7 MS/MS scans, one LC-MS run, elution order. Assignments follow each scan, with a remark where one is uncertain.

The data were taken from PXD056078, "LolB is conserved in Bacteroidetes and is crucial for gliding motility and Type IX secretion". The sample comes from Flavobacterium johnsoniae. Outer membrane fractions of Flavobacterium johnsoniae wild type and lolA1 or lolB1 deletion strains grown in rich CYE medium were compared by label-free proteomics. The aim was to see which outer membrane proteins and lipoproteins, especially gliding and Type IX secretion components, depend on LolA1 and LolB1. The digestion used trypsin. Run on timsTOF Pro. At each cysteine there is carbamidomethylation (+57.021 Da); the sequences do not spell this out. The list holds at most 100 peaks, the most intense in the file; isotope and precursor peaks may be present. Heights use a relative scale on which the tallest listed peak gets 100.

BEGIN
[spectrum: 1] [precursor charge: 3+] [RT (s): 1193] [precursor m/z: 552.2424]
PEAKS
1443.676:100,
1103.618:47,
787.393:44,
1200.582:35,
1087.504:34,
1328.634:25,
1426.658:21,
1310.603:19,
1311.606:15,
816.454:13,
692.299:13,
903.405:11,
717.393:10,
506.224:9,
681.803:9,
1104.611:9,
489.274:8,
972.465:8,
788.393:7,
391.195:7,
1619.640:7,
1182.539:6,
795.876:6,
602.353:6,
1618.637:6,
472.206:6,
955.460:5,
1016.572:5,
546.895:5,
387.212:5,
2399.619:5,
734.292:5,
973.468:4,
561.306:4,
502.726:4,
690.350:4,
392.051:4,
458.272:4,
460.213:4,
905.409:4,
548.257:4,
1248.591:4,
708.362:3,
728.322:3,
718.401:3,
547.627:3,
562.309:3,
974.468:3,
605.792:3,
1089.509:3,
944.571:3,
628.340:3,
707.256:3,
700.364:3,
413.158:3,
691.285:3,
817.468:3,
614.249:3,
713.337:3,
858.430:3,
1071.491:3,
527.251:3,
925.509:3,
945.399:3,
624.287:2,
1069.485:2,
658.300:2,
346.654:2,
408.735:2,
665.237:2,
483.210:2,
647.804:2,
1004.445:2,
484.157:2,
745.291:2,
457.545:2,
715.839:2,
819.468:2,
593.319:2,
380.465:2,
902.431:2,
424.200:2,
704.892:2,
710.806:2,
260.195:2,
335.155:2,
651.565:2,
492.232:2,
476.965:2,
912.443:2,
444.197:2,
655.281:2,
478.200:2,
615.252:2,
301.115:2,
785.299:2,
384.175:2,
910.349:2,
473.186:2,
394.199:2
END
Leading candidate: EYDDKTPNWDSER (0.90)
PTMs: none
Ions assigned: 391.195 is y3; 506.224 is y4; 692.299 is y5; 346.654 is y5++; 903.405 is y7; 1004.445 is y8; 502.726 is y8++; 624.287 is y10++; 681.803 is y11++; 734.292 is b6-H2O; 945.399 is b8-H2O

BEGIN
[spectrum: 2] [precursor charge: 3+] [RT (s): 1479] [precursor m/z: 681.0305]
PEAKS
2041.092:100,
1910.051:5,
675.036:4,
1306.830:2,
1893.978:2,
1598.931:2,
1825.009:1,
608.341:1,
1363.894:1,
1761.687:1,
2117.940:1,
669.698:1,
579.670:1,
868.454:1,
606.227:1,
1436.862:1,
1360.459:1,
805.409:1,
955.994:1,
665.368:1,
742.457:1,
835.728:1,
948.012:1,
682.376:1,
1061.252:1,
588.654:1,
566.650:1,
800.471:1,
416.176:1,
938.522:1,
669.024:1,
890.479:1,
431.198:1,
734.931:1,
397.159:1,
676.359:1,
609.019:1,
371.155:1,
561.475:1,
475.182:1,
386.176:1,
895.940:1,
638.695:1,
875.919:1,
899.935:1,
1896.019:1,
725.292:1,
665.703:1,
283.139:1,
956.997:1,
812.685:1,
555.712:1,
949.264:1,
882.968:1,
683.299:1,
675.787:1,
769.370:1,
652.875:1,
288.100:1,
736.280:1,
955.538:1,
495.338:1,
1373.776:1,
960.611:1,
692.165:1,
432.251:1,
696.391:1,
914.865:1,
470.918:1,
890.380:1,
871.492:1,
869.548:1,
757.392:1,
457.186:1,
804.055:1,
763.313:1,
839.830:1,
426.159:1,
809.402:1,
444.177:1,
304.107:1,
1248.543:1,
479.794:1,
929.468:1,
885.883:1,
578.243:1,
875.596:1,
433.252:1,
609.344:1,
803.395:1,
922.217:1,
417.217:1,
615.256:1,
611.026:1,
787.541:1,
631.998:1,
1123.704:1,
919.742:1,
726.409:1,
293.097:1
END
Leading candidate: MSSHYEAPIRKPLVIGDK (0.60)
Ions assigned: 432.251 is y4; 869.548 is y8; 1306.830 is y12; 1598.931 is y14; 608.341 is y16+++; 1910.051 is y17; 955.538 is y17++; 606.227 is b5; 890.479 is b16++; 948.012 is b17++; 288.100 is b3-H2O; 578.243 is a5; 675.036 is p-H2O+++; 2041.092 is p; 433.252 is y4 isotope

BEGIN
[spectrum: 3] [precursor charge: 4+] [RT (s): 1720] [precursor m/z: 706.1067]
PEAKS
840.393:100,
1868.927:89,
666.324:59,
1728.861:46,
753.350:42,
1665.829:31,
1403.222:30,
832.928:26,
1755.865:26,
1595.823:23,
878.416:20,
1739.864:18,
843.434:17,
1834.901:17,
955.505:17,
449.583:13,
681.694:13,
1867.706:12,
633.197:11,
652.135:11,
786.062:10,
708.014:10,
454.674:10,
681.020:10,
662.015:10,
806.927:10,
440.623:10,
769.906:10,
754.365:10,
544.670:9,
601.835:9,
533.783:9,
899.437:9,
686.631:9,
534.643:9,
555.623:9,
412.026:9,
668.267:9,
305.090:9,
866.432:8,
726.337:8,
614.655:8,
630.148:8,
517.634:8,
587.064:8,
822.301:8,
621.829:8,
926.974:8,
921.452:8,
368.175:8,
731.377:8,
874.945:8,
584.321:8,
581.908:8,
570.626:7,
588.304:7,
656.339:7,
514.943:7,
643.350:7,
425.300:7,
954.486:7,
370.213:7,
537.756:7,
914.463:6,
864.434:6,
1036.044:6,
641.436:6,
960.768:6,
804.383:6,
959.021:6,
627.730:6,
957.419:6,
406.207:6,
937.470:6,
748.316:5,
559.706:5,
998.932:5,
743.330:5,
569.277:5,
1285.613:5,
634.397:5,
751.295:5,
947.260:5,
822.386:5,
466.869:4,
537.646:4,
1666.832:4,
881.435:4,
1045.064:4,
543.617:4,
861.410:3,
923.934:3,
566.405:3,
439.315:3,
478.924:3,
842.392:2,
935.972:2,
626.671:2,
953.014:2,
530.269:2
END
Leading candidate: KPVLKPGENHTYSSGCLLSSPYGAMK (0.90)
PTMs: only the fixed ones
From protein: ApaG protein (BKM63_09785, A0A1J7BTL1)
Species: Flavobacterium johnsoniae
Ions assigned: 406.207 is y4; 569.277 is y5; 666.324 is y6; 753.350 is y7; 840.393 is y8; 533.783 is y10++; 861.410 is y16++; 566.405 is b5; 769.906 is b14++; 1595.823 is b15; 1755.865 is b16; 878.416 is b16++; 1868.927 is b17; 368.175 is y7-H2O++; 822.386 is y8-H2O; 305.090 is SGC internal

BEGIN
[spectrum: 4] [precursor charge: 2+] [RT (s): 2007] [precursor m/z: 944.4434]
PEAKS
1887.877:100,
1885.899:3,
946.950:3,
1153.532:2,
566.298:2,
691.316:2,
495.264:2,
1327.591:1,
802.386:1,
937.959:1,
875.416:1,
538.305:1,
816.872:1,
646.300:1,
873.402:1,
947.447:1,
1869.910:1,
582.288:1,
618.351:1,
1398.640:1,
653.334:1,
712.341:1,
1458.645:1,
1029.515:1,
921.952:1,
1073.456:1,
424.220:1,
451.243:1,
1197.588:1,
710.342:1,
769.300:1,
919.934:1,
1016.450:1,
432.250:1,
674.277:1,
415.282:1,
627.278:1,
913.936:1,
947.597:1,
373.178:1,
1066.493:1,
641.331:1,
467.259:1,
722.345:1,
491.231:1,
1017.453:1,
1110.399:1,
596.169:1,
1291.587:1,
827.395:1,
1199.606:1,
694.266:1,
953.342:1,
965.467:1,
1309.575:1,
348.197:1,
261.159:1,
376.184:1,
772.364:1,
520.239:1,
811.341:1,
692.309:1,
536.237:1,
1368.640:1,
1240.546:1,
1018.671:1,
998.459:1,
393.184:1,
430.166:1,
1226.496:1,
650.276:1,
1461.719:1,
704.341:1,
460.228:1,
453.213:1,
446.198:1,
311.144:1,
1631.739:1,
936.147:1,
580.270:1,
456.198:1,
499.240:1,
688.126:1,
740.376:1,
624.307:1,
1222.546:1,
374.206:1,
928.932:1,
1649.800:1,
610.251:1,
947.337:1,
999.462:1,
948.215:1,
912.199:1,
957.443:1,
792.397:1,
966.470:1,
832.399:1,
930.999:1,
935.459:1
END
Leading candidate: KDEFGNPNIYYDGLDK (0.60)
Ions assigned: 432.250 is y4; 710.342 is y6; 873.402 is y7; 1197.588 is y10; 1368.640 is y12; 373.178 is b3; 520.239 is b4; 691.316 is b6; 674.277 is b6-NH3; 998.459 is b9-NH3; 499.240 is b9-H2O++; 1887.877 is p; 999.462 is b9-NH3 isotope

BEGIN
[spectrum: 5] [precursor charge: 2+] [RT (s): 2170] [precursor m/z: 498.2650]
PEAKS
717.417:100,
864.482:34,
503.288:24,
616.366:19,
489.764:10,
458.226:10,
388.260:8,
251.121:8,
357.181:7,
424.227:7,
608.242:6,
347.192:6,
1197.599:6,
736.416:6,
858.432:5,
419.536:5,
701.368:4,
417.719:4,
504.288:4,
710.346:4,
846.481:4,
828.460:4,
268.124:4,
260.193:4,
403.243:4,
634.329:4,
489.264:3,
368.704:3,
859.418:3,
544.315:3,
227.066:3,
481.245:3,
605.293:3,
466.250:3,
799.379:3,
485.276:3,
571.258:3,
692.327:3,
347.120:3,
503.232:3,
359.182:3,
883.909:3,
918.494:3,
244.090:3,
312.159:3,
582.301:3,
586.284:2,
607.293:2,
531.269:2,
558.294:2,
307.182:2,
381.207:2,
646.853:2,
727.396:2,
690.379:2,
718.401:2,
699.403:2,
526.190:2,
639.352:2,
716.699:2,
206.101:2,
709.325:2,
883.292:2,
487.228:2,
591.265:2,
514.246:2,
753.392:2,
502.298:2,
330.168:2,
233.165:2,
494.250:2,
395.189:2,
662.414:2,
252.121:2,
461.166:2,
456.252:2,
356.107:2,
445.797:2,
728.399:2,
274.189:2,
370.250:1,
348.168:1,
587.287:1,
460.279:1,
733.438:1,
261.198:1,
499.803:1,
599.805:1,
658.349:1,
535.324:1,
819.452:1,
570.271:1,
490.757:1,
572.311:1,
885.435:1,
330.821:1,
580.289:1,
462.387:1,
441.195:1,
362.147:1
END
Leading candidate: MFTIDQIK (0.99)
PTMs: none
Ions assigned: 260.193 is y2; 388.260 is y3; 503.288 is y4; 616.366 is y5; 717.417 is y6; 864.482 is y7; 485.276 is y4-H2O; 699.403 is y6-H2O; 846.481 is y7-H2O; 424.227 is y7-NH3++; 362.147 is b3-H2O; 251.121 is a2; 489.264 is p-H2O++; 330.168 is TID internal; 458.226 is TIDQ internal; 261.198 is y2 isotope; 504.288 is y4 isotope

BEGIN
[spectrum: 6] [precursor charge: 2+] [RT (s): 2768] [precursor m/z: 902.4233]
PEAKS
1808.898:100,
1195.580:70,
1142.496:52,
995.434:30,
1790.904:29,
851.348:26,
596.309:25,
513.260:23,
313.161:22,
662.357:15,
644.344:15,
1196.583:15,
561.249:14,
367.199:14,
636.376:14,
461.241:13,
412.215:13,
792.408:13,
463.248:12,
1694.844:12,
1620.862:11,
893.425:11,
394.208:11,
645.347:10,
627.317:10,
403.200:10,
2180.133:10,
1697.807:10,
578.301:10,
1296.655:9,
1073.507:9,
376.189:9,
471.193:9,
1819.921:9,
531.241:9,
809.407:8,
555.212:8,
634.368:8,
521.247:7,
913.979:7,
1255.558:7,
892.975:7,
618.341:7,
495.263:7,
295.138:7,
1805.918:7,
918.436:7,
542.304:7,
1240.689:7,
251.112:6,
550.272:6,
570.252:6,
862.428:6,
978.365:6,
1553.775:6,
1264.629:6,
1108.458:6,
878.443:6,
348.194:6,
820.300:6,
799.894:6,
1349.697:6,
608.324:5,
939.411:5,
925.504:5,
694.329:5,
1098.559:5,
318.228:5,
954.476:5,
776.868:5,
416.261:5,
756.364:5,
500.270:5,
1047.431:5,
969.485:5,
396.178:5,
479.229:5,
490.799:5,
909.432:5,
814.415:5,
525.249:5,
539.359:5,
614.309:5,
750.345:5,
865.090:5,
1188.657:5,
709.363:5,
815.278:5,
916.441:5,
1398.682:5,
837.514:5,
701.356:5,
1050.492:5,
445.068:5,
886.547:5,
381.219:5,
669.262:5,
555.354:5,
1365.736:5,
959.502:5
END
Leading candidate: SFLNSIFGSSENSEASK (0.90)
PTMs: none
From protein: Bacillithiol system protein YtxJ (SAMN05444388_104159, A0A1M5MF82)
Species: Flavobacterium johnsoniae
Ions assigned: 521.247 is y5; 995.434 is y10; 1142.496 is y11; 1255.558 is y12; 348.194 is b3; 662.357 is b6; 809.407 is b7; 776.868 is y15-NH3++; 644.344 is b6-H2O; 792.408 is b7-NH3; 893.425 is p-H2O++; 645.347 is b6-H2O isotope

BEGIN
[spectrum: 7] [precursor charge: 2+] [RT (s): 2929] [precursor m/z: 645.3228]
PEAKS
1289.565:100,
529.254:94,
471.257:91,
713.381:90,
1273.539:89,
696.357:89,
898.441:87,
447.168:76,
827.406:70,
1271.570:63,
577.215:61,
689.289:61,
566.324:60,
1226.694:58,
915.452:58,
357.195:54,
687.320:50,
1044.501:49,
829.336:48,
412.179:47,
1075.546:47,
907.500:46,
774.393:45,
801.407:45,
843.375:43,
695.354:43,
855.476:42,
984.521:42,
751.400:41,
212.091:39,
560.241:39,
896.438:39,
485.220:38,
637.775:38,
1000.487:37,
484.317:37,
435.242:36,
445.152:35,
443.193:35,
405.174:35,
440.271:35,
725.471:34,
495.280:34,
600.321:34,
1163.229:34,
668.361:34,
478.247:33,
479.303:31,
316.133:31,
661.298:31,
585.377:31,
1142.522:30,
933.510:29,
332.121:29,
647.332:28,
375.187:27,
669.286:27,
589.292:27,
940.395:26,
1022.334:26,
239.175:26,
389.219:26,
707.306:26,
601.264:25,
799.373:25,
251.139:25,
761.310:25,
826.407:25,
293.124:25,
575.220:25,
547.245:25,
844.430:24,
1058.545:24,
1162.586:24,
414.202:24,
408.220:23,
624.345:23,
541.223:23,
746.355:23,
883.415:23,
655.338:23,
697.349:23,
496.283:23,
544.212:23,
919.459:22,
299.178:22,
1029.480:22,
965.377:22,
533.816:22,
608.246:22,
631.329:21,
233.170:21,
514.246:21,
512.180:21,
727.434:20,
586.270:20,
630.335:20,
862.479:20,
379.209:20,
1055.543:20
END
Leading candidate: ALNTALEMAENI (0.90)
PTMs: none
From protein: Anthranilate synthase component 1 (SAMN05444388_102464, A0A1M5JBV0)
Species: Flavobacterium johnsoniae
Ions assigned: 375.187 is y3; 471.257 is b5; 713.381 is b7; 844.430 is b8; 915.452 is b9; 1044.501 is b10; 560.241 is y5-NH3; 689.289 is y6-NH3; 566.324 is b6-H2O; 696.357 is b7-NH3; 826.407 is b8-H2O; 827.406 is b8-NH3; 898.441 is b9-NH3